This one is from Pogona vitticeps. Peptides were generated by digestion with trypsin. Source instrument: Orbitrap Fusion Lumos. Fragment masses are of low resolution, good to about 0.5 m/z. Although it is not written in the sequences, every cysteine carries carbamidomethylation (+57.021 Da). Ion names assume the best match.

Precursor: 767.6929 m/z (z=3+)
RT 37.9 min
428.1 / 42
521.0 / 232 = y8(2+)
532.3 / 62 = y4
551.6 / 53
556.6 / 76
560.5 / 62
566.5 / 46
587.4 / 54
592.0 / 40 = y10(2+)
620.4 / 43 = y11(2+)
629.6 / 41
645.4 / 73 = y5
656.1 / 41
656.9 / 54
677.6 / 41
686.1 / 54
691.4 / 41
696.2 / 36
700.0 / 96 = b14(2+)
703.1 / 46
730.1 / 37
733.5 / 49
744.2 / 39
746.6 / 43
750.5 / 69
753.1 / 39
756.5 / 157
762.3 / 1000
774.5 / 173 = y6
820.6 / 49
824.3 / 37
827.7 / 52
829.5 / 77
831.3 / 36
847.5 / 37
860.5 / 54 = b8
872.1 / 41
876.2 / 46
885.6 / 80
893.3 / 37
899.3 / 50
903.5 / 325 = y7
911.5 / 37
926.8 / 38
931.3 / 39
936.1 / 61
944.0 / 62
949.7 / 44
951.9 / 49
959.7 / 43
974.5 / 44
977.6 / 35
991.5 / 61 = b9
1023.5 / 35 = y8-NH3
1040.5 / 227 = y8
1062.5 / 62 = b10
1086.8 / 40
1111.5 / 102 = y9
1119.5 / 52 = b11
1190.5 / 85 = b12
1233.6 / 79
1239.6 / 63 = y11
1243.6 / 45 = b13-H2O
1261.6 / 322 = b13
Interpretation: QSAERNSSMAGAAHEELQQTR
Match confidence: confident
Alternatives: none close
Modified residues: none; Monoisotopic mass: 2300.0564 Da; Precursor error: +0.2 ppm; Explained intensity: 40%; Bonds covered: 10 of 20; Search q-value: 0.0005; Protein: Lamin isoform X1 (LMNA, A0ABM5F3T8); Residues: 355-375; Organism: Pogona vitticeps